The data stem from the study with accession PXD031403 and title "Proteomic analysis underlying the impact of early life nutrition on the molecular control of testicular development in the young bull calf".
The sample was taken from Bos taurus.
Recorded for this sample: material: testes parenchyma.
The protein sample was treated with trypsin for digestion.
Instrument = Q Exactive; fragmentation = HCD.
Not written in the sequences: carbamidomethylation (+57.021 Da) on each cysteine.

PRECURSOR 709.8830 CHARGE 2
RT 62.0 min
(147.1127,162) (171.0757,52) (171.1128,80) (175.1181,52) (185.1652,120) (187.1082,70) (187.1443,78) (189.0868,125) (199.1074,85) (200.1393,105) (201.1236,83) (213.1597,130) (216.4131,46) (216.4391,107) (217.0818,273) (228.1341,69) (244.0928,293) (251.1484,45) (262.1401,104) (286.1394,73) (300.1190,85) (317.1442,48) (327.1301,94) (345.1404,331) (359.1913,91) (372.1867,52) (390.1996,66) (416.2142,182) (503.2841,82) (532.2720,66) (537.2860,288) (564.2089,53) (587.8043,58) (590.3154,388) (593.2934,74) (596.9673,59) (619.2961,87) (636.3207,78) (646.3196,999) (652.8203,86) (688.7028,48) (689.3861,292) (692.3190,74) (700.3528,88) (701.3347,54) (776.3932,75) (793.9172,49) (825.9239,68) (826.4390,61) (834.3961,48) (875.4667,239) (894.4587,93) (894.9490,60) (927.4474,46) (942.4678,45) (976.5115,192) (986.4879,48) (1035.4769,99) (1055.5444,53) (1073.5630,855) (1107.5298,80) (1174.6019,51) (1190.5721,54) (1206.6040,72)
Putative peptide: LVVGNTEIGIEM(ox)K - 90%
Mods: oxidation on M12 | Elemental formula: C61H107N15O21S | Precursor mass error: +2.0 ppm | Explained intensity: 9% | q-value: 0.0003 | Protein match: Xanthine dehydrogenase/oxidase (XDH, P80457) | Protein's organism: Bos taurus | Stretches of unproven order: L1-V2, G4-I8, G9-M12
Annotated peaks: y1+ (147.1127), b2+ (213.1597), a2+ (185.1652), y3-CH4SO+ (359.1913), y10+ (1107.5298), y5+ (593.2934), y11+ (1206.6040)